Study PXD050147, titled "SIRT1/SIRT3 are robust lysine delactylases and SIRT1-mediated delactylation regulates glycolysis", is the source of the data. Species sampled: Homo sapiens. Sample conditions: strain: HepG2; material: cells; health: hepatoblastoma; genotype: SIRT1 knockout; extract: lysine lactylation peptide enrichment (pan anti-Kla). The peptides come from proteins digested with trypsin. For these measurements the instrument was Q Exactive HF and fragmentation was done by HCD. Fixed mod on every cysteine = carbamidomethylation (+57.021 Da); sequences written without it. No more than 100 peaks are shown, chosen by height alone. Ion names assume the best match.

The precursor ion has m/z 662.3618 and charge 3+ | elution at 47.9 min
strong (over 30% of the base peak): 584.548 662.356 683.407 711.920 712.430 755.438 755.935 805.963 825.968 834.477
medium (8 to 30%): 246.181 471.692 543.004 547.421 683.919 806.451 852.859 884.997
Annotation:
y2 +VK 246.181
y11^2+ 683.407
y12^2+ +G 711.920
y13^2+ +S 755.438
y14^2+ +T 805.963
y15^2+ +G 834.477
y16^2+ +T 884.997
y15-NH3^2+ 825.968
precursor^3+ 662.356
y13^2+ iso1 755.935
Peptide candidates:
  ESTGTSGPLQRPQLSK(+72.02)VK: 30%
Neutral mass: 1984.064 Da